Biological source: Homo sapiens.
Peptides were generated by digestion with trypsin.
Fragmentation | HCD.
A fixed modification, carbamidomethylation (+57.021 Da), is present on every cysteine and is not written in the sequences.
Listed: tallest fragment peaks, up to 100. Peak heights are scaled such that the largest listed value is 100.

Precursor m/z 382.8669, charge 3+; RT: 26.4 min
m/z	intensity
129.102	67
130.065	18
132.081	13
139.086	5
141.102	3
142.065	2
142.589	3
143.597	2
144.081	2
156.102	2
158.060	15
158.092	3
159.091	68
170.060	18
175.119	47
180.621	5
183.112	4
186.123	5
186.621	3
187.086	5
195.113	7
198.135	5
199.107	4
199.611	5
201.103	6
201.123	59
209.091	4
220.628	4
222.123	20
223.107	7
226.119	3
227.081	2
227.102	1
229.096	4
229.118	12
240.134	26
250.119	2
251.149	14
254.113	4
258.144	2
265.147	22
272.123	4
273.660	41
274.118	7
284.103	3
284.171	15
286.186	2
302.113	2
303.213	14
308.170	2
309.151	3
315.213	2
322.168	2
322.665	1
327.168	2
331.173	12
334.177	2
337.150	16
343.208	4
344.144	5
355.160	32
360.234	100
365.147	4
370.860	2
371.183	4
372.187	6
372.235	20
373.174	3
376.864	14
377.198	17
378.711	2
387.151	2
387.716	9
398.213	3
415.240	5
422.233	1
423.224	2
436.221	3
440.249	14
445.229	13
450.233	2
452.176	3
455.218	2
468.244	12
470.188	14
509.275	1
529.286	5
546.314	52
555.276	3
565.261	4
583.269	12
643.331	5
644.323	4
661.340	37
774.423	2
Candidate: EKDIDWGKR 99%
Elemental formula: C50H79N15O16 | Bond coverage: 8 of 8 | Protein: Cyclin-dependent kinase 13 (CDK13, Q14004)
Assigned peaks: y2-NH3++ at 143.597, y1-NH3 at 158.092, imm. W at 159.091, y1 at 175.119, y3++ at 180.621, internal GK at 186.123, b3++ at 187.086, internal DI-CO at 201.123, internal DI at 229.118, b2-H2O at 240.134, b2 at 258.144, y4-NH3++ at 265.147, y4++ at 273.660, internal DW-CO at 274.118, y2-NH3 at 286.186, internal DW at 302.113, y2 at 303.213, y5-H2O++ at 322.168, y5++ at 331.173, y3-NH3 at 343.208, internal DID at 344.144, b3-H2O at 355.160, y3 at 360.234, b3 at 373.174, p-H2O+++ at 376.864, p-H2O+++ iso1 at 377.198, y6-H2O++ at 378.711, y6++ at 387.716, y7-H2O++ at 436.221, y7++ at 445.229, b4-H2O at 468.244, y8++ at 509.275, y4-NH3 at 529.286, y4 at 546.314, b5-H2O at 583.269, y5-H2O at 643.331, y5 at 661.340, y6 at 774.423